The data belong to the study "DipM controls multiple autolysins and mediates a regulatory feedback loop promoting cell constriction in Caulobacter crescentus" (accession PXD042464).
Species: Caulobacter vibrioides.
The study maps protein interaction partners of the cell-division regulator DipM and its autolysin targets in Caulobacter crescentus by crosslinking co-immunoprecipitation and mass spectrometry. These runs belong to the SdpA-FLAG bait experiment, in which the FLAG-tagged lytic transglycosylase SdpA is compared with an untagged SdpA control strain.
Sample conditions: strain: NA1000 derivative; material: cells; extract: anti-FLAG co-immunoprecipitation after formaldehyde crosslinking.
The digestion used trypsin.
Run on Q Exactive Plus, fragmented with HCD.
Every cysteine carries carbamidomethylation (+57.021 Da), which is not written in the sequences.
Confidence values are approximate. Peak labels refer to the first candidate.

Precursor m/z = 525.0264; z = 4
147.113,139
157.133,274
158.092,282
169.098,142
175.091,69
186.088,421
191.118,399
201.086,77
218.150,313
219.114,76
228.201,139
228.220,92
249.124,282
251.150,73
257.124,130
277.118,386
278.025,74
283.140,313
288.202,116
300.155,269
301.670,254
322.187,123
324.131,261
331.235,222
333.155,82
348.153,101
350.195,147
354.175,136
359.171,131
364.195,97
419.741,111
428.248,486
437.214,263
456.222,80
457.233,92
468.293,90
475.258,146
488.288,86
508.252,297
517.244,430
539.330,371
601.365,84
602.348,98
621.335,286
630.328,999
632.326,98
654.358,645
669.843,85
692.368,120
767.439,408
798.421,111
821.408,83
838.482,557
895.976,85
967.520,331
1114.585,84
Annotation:
147.113,y1
169.098,int(PA)
175.091,a2
186.088,b4-NH3++
191.118,int(AF-CO)
201.086,int(EA)
218.150,y2
219.114,int(AF)
249.124,int(FE-CO)
251.150,int(HI)
257.124,int(ANA)
277.118,int(FE)
283.140,int(PAN)
300.155,int(GEL)
322.187,int(AHI)
324.131,int(DAH)
331.235,y3
333.155,int(NAF)
348.153,int(AFE)
354.175,int(PANA)
364.195,b7++
419.741,y8++
428.248,int(KGEL)
437.214,int(LDAH)
468.293,y4
475.258,y9-H2O++
517.244,b5
539.330,y5
630.328,b6
654.358,y6
767.439,y7
798.421,b8
838.482,y8
967.520,y9
1114.585,y10
Candidates:
- AMKGELPANAFEALDAHIAK (99%)
Chemical formula: C93H149N25O28S
Calculated mass: 2096.0725 Da
Precursor mass error: +1.9 ppm
Share of listed intensity explained: 75%
Bonds covered: 14 of 19
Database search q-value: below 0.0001
From protein: Transketolase (CCNA_03735, A0A0H3CFS6)
Residues whose order the peaks leave open: A1-E5, N9-A10